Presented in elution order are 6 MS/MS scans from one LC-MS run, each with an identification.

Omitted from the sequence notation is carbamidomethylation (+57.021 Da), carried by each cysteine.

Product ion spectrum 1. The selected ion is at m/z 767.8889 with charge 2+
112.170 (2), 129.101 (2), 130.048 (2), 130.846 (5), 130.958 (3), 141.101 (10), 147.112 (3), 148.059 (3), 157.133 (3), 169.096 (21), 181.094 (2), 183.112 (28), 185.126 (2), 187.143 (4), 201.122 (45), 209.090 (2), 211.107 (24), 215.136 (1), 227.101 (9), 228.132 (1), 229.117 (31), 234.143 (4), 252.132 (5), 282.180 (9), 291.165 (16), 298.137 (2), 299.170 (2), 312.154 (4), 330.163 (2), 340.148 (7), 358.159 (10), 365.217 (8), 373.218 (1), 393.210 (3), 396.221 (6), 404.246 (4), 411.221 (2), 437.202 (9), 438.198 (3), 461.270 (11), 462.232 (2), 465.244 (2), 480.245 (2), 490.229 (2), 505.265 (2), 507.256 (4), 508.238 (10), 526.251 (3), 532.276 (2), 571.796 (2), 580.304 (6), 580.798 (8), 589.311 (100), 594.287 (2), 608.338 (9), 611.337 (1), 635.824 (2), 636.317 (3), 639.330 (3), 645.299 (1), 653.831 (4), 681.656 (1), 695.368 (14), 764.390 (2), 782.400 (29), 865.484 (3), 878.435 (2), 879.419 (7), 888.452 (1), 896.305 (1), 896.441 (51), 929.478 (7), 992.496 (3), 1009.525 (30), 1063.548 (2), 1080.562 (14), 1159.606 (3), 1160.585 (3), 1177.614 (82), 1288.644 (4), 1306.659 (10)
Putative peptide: EVEPALNSSFGLGSK
Match confidence: confident
Bonds covered: 13 of 14
Assigned peaks: y1-H2O = 129.101 | internal PA-CO = 141.101 | y1 = 147.112 | internal AL-CO = 157.133 | internal PA = 169.096 | internal AL = 185.126 | a2 = 201.122 | internal EP-H2O = 209.090 | b2-H2O = 211.107 | internal EP = 227.101 | internal LN = 228.132 | b2 = 229.117 | y2 = 234.143 | internal PAL = 282.180 | y3 = 291.165 | internal EPA = 298.137 | internal ALN = 299.170 | a3 = 330.163 | b3-H2O = 340.148 | b3 = 358.159 | internal PALN = 396.221 | y4 = 404.246 | internal EPAL = 411.221 | b4-H2O = 437.202 | y5 = 461.270 | y10^2 = 505.265 | b5-H2O = 508.238 | b5 = 526.251 | y11-NH3^2 = 532.276 | y12-H2O^2 = 580.304 | y12-NH3^2 = 580.798 | y12^2 = 589.311 | y6 = 608.338 | a6 = 611.337 | b6 = 639.330 | y13^2 = 653.831 | y7 = 695.368 | y8-H2O = 764.390 | y8 = 782.400 | y9-H2O = 878.435 | y9-NH3 = 879.419 | y9 = 896.441 | y10-NH3 = 992.496 | y10 = 1009.525 | y11 = 1080.562 | y12-H2O = 1159.606 | y12-NH3 = 1160.585 | y12 = 1177.614 | y13-H2O = 1288.644 | y13 = 1306.659

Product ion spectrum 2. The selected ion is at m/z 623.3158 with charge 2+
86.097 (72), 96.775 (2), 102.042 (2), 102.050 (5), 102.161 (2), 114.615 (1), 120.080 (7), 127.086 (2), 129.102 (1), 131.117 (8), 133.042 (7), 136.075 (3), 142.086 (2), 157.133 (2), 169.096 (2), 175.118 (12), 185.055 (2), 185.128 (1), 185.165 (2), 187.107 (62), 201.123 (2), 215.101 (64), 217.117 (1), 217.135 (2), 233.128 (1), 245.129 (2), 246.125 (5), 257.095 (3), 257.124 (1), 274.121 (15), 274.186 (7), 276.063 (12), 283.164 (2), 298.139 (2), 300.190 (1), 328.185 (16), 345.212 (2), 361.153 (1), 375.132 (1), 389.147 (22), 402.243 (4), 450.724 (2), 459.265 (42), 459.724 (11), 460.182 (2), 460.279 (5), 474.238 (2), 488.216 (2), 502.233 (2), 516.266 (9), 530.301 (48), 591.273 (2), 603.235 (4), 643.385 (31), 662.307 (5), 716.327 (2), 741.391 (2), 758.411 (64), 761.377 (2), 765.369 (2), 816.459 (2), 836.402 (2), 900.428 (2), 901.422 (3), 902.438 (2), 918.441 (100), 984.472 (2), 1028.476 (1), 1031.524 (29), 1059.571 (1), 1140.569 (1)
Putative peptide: DVICDLAGQVR
Match confidence: confident
Bonds covered: 9 of 10
Assigned peaks: imm. L/I = 86.097 | imm. C(cam) = 133.042 | internal LA-CO = 157.133 | y1 = 175.118 | internal LA = 185.128 | a2 = 187.107 | b2 = 215.101 | internal IC-CO = 246.125 | internal AGQ = 257.124 | internal IC = 274.121 | y2 = 274.186 | internal CD = 276.063 | a3 = 300.190 | b3 = 328.185 | internal ICD = 389.147 | y3 = 402.243 | y8-H2O^2 = 450.724 | y4 = 459.265 | y8^2 = 459.724 | internal CDLA = 460.182 | b4 = 488.216 | internal ICDL = 502.233 | y9^2 = 516.266 | y5 = 530.301 | b5 = 603.235 | y6 = 643.385 | b6 = 716.327 | y7-NH3 = 741.391 | y7 = 758.411 | y8-H2O = 900.428 | y8-NH3 = 901.422 | y8 = 918.441 | y9 = 1031.524

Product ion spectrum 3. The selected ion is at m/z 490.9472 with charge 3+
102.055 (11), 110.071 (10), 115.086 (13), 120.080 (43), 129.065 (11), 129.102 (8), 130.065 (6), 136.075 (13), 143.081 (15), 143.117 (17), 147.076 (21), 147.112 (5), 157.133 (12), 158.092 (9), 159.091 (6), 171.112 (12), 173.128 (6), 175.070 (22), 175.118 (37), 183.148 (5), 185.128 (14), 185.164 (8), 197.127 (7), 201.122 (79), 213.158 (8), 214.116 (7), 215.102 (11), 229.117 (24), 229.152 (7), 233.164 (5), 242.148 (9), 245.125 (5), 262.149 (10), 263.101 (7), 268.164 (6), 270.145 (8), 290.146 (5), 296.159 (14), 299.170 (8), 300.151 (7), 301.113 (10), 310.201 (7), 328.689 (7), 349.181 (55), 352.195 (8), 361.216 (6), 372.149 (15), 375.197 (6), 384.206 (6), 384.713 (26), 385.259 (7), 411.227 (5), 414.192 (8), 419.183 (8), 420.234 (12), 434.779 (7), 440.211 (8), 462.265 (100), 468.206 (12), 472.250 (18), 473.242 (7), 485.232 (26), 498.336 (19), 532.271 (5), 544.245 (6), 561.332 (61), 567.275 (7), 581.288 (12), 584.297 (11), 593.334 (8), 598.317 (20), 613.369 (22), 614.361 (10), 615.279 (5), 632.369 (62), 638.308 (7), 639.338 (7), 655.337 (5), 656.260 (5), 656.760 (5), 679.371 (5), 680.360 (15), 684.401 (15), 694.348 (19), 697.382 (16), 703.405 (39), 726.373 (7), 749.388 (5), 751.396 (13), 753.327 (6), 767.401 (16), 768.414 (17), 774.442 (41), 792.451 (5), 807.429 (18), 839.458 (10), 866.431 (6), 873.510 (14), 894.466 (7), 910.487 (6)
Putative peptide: IADNALVAAAVLSSR
Match confidence: confident
Bonds covered: 14 of 14
Assigned peaks: internal AA-CO = 115.086 | internal AA = 143.081 | internal VA-CO = 143.117 | internal SS-CO = 147.076 | a2 = 157.133 | y1-NH3 = 158.092 | internal VA = 171.112 | internal LS-CO = 173.128 | internal SS = 175.070 | y1 = 175.118 | b2 = 185.128 | internal LV-CO = 185.164 | internal LS = 201.122 | internal LV = 213.158 | internal AAA = 214.116 | internal VAA = 242.148 | y2-NH3 = 245.125 | y2 = 262.149 | internal NAL = 299.170 | b3 = 300.151 | internal ADN = 301.113 | y3 = 349.181 | internal ADNA = 372.149 | b4 = 414.192 | y4 = 462.265 | b5-NH3 = 468.206 | b5 = 485.232 | y5 = 561.332 | b6-NH3 = 581.288 | b6 = 598.317 | y6-H2O = 614.361 | y6 = 632.369 | y14^2 = 679.371 | b7-NH3 = 680.360 | b7 = 697.382 | y7 = 703.405 | b8-NH3 = 751.396 | b8 = 768.414 | y8 = 774.442 | b9 = 839.458 | y9 = 873.510 | b10 = 910.487

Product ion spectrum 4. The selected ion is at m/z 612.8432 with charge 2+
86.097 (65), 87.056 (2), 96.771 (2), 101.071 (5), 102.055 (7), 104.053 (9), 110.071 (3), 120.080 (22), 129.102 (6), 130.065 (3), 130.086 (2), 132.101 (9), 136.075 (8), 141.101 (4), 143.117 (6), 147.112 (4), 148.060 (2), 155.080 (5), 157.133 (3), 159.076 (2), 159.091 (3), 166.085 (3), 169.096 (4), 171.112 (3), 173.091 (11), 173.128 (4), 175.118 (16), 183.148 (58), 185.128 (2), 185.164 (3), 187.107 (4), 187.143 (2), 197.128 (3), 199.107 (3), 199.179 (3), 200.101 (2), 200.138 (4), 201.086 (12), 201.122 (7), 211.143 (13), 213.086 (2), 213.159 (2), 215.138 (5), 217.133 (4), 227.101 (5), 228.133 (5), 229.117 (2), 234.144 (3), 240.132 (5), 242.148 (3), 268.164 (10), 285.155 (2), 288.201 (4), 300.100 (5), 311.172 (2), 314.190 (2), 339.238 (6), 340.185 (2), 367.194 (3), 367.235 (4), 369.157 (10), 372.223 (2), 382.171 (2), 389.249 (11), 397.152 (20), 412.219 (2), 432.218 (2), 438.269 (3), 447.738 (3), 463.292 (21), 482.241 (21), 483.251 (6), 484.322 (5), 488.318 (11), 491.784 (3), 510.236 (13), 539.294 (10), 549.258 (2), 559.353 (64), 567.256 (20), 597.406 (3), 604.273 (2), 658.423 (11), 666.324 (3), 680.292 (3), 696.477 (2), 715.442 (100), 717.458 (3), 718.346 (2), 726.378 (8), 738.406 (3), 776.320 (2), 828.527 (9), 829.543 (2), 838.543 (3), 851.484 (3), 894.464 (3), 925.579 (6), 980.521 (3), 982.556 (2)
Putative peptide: (-17.03)-QGMPIGVAVTLR
Match confidence: confident
Bonds covered: 9 of 11
Assigned peaks: imm. L/I = 86.097 | imm. Q = 101.071 | imm. M = 104.053 | internal IG-CO = 143.117 | internal IG = 171.112 | internal VT-CO = 173.128 | y1 = 175.118 | internal PI-CO = 183.148 | internal TL-CO = 187.143 | internal TL-H2O = 197.128 | internal VT = 201.122 | internal PI = 211.143 | internal TL = 215.138 | internal GVA = 228.133 | internal PIG = 268.164 | y2 = 288.201 | b3 = 300.100 | internal PIGV = 367.235 | a4 = 369.157 | y3-NH3 = 372.223 | y3 = 389.249 | b4 = 397.152 | internal PIGVA = 438.269 | y9^2 = 463.292 | a5 = 482.241 | y4 = 488.318 | b5 = 510.236 | y5 = 559.353 | b6 = 567.256 | y6 = 658.423 | b7 = 666.324 | y7 = 715.442 | y8 = 828.527 | y9 = 925.579

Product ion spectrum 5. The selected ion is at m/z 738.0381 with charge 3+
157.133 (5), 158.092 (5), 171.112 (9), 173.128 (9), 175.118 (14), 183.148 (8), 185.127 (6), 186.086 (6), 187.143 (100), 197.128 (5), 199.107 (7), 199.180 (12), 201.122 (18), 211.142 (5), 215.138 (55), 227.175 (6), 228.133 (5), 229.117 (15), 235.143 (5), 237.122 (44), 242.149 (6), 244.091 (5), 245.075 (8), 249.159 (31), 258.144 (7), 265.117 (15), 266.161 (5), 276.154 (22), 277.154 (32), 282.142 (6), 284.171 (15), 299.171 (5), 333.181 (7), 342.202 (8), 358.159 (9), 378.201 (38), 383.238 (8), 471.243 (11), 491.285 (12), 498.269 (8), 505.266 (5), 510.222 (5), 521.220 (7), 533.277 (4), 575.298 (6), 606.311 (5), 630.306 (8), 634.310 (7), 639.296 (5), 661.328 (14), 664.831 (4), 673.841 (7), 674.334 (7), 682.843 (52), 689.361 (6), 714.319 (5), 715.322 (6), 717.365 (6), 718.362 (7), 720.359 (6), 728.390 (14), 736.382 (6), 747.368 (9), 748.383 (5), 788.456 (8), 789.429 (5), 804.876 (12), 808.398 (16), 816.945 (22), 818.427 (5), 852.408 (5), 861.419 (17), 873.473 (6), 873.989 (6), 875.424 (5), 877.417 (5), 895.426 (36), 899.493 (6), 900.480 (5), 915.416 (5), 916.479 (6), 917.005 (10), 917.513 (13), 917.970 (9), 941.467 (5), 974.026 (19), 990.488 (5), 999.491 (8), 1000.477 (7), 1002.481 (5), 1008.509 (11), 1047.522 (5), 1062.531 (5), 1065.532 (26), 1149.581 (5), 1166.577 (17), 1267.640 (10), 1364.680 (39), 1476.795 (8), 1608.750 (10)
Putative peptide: TLYLIDEPTTGLSFYDVHK
Match confidence: probable
Bonds covered: 16 of 18
Assigned peaks: internal GL = 171.112 | internal LS-CO = 173.128 | a2 = 187.143 | b2-H2O = 197.128 | internal PT = 199.107 | internal LI-CO = 199.180 | internal LS = 201.122 | b2 = 215.138 | internal LI = 227.175 | internal ID = 229.117 | internal DE = 245.075 | internal LY-CO = 249.159 | internal GLS = 258.144 | y2-H2O = 266.161 | internal LY = 277.154 | y2 = 284.171 | internal LID = 342.202 | internal IDE = 358.159 | b3 = 378.201 | y3 = 383.238 | internal LIDE = 471.243 | b4 = 491.285 | y4 = 498.269 | internal YLID = 505.266 | y9^2 = 533.277 | y11^2 = 634.310 | y5 = 661.328 | y12-H2O^2 = 673.841 | y12-NH3^2 = 674.334 | y12^2 = 682.843 | y13^2 = 747.368 | y14^2 = 804.876 | y6 = 808.398 | y15-H2O^2 = 852.408 | y15^2 = 861.419 | y7-H2O = 877.417 | y7 = 895.426 | y16^2 = 917.970 | y17^2 = 999.491 | y8 = 1008.509 | y9-H2O = 1047.522 | y9 = 1065.532 | y10 = 1166.577 | y11 = 1267.640 | y12 = 1364.680 | y14 = 1608.750

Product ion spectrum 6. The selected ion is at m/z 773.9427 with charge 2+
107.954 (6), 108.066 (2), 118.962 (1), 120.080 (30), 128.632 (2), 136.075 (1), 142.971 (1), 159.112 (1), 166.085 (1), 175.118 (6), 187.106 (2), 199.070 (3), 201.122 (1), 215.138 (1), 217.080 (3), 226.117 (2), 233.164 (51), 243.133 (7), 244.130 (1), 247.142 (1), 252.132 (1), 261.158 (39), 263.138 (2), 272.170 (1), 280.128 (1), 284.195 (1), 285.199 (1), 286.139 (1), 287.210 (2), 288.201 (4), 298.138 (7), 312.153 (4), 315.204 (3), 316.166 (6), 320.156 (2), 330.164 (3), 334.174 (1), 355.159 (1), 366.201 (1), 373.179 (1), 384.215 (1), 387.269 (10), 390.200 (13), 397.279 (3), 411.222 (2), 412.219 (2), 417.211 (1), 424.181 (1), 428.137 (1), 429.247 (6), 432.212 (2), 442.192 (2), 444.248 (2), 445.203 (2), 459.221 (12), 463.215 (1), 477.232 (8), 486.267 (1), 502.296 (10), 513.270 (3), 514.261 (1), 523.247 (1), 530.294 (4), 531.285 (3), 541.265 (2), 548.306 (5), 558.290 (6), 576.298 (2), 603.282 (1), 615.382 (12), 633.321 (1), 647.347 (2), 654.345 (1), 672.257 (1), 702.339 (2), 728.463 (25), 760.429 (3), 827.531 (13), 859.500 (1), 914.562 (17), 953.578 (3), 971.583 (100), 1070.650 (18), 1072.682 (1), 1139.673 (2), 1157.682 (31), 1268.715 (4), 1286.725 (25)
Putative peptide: FLESVGSVLLDVLR
Match confidence: confident
Bonds covered: 12 of 13
Assigned peaks: imm. F = 120.080 | internal SV-CO = 159.112 | y1 = 175.118 | internal SV = 187.106 | internal ES-H2O = 199.070 | internal LE-CO = 215.138 | internal ES = 217.080 | internal SVG-H2O = 226.117 | a2 = 233.164 | internal LE = 243.133 | internal SVG = 244.130 | b2 = 261.158 | y2 = 288.201 | internal LES-H2O = 312.153 | internal LES = 330.164 | y3 = 387.269 | b3 = 390.200 | b4-H2O = 459.221 | b4 = 477.232 | y4 = 502.296 | a5 = 548.306 | b5-H2O = 558.290 | b5 = 576.298 | y5 = 615.382 | b6 = 633.321 | b7-H2O = 702.339 | y6 = 728.463 | y7 = 827.531 | y8 = 914.562 | y9-H2O = 953.578 | y9 = 971.583 | y10 = 1070.650 | y11-H2O = 1139.673 | y11 = 1157.682 | y12-H2O = 1268.715 | y12 = 1286.725

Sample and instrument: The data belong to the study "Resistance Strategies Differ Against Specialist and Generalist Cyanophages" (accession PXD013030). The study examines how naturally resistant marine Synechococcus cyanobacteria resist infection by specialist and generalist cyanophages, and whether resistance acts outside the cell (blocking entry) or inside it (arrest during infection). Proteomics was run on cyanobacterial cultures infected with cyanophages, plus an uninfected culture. Conditions of this sample: organism: Synechococcus; treatment: cyanophage infection. The digestion used trypsin. Instrument: Q Exactive (fragmentation by HCD).